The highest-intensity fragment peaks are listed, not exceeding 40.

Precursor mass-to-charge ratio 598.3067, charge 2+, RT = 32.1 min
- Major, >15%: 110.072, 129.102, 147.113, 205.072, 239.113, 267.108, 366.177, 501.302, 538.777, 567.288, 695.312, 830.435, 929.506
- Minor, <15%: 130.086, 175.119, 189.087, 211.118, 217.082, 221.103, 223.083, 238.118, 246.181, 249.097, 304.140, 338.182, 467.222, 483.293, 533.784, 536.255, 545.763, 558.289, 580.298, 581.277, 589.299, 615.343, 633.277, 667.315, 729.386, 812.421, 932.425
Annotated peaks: 147.11 -> y1 +K; 246.18 -> y2 +V; 501.30 -> y5 +PGT; 615.34 -> y6 +N; 729.39 -> y7 +N; 830.44 -> y8 +T; 929.51 -> y9 +V; 533.78 -> y10(2+) +H; 267.11 -> b2 +[Formyl]-TH; 366.18 -> b3 +V; 467.22 -> b4 +T; 695.31 -> b6 +NN; 129.10 -> y1-H2O; 130.09 -> y1-NH3; 483.29 -> y5-H2O; 812.42 -> y8-H2O; 249.10 -> b2-H2O; 932.43 -> b9-H2O; 239.11 -> a2; 338.18 -> a3; 667.32 -> a6; 589.30 -> prec-H2O(2+); 110.07 -> imm(H)
Proposed peptides: {"[Formyl]-THVTNNPGTVK": "85%", "something unlisted": "15%"}
PTMs: formylation on the N-terminus | Calculated mass: 1194.5993 Da | Precursor error: -0.4 ppm | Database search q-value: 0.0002

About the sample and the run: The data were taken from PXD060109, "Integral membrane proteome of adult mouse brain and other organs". Organism: Mus musculus. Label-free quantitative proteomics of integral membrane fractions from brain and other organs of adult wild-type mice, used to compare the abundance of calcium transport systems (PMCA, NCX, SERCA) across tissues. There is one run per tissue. The sample: genotype: wild type; material: skeletal muscle; extract: integral membrane fraction (carbonate-extracted); time: adult. Protease used: trypsin.